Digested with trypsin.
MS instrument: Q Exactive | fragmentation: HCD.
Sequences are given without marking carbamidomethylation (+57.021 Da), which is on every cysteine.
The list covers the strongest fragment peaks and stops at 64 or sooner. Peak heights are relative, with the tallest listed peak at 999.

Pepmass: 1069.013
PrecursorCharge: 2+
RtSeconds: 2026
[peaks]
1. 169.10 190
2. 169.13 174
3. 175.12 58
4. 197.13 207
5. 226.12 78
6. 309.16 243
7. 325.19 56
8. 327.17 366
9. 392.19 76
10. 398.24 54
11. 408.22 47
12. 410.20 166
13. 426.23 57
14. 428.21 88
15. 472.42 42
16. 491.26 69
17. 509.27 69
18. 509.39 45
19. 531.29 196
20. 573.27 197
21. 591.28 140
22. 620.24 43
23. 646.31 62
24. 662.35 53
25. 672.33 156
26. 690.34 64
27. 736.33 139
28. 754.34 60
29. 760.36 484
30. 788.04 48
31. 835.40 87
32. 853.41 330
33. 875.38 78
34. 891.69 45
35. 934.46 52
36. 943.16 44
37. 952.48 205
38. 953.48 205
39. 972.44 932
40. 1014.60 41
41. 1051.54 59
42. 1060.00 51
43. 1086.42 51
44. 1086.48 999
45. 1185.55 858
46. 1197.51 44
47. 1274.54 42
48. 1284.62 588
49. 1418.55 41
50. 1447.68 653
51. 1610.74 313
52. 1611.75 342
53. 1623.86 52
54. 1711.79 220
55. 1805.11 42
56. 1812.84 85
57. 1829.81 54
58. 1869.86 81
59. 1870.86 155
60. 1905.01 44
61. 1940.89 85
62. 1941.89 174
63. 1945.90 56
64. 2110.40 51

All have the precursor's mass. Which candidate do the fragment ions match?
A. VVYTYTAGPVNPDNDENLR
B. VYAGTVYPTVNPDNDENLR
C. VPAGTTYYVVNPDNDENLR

VPAGTTYYVVNPDNDENLR (C). Looking at matched b and y ions, we get 10 for A, 10 for B and 22 for C.

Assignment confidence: high, 99%
Peak labels:
y9: 1086.48
y8: 972.44
y10: 1185.55
y12: 1447.68
y11: 1284.62
y6: 760.36
internal PAGT: 327.17
y13 iso1: 1611.75
b8: 853.41
y13: 1610.74
y14: 1711.79
b2: 197.13
b9 iso1: 953.48
b9: 952.48
y4: 531.29
internal PA: 169.10
y17 iso1: 1941.89
a2: 169.13
b7-18: 672.33
y16 iso1: 1870.86
internal PAGTTY: 591.28
internal PAGTT: 428.21
b8-18: 835.40
y15: 1812.84
y17: 1940.89
y16: 1869.86
y7: 875.38
internal PAG: 226.12
b6-18: 509.27
b7: 690.34
y5: 646.31
b10: 1051.54
y1: 175.12
b5: 426.23
b4: 325.19
a5: 398.24
a7: 662.35
b9-18: 934.46
p-18(2+): 1060.00
b5-18: 408.22